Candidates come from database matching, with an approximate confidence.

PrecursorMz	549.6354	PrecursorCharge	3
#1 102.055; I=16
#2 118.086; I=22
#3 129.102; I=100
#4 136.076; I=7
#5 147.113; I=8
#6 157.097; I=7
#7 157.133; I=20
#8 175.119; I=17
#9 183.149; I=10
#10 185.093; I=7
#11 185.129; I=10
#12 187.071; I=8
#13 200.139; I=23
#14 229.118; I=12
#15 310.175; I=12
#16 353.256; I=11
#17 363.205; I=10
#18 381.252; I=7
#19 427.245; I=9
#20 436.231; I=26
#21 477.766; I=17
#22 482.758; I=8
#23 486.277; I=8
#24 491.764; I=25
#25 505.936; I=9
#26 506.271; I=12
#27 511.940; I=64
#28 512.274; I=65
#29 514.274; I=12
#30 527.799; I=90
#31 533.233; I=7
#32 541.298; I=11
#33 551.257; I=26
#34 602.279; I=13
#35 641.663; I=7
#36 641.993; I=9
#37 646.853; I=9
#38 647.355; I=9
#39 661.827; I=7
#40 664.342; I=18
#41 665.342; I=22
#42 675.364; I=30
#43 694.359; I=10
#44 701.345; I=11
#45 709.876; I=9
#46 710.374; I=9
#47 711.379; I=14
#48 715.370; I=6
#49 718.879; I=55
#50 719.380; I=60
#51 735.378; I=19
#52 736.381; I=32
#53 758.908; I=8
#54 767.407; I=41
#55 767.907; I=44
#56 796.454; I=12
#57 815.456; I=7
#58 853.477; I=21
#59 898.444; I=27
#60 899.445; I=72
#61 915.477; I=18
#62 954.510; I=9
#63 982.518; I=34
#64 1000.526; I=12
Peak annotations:
147.113: y1
310.175: y2
711.379: y5
954.510: y7
646.853: y10^2
675.364: y11^2
718.879: y12^2
767.407: y13^2
511.940: y13^3
129.102: y1-H2O
694.359: y5-NH3
709.876: y12-H2O^2
710.374: y12-NH3^2
183.149: a2
136.076: imm(Y)
512.274: y13^3 13C
647.355: y10^2 13C
719.380: y12^2 13C
767.907: y13^2 13C
Candidates, best first: {"IPSGPIQDKWSKYK": 0.99}
Modifications: none
Formula: C77H119N19O21
Source protein: succinate dehydrogenase (Amuc_0985, B2UQS9)
Location: 15-28
Species: Akkermansia muciniphila
Stretches of unproven order: P5-Q7, D8-K9, W10-K12

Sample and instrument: Biological source: Akkermansia muciniphila ATCC BAA-835. Experimental condition: strain: MucT (ATCC BAA-835); material: cells; medium: basal medium; treatment: vehicle control; time: 21 h. The protease used was trypsin. Note that the data were acquired on Orbitrap Exploris 480 with HCD fragmentation.